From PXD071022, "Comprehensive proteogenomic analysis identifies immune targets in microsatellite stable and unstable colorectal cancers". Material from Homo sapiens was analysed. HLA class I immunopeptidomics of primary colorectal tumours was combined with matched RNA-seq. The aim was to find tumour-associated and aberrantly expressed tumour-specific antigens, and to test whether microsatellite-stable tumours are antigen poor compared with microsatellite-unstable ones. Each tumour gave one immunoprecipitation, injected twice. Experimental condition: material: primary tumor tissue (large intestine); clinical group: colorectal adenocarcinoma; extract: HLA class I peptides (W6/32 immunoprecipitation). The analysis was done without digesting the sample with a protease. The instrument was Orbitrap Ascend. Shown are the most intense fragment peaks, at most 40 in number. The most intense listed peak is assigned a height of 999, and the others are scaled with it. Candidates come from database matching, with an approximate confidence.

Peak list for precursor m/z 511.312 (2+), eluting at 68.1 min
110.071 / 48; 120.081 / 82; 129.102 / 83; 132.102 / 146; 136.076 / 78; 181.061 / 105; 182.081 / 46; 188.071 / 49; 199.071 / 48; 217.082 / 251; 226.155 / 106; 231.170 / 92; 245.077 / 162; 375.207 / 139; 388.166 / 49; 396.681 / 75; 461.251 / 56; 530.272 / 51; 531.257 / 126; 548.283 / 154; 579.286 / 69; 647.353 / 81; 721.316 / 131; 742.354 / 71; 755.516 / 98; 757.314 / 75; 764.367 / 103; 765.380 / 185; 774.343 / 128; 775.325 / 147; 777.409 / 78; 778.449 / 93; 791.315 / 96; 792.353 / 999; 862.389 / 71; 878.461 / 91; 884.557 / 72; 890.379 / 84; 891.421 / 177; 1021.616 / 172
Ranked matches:
#1 HELILQRL [0.90]
Chemical formula: C46H80N14O12
Explained intensity: 11%
Bond coverage: 3 of 7
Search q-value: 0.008
From protein: Telomerase protein component 1 (TEP1, Q99973)
Observed mass: 1020.609 Da
Stretches of unproven order: L3-R7
Fragment annotation: 1021.62 [prec]; 132.10 [y1]; 755.52 [y6]; 884.56 [y7]; 110.07 [Imm-H]
Probably mixed in: DESKFNAVL (2+), giving 231.17 [y2]; 245.08 [b2]; 721.32 [b6]; 778.45 [y7]; 792.35 [b7]; 891.42 [b8]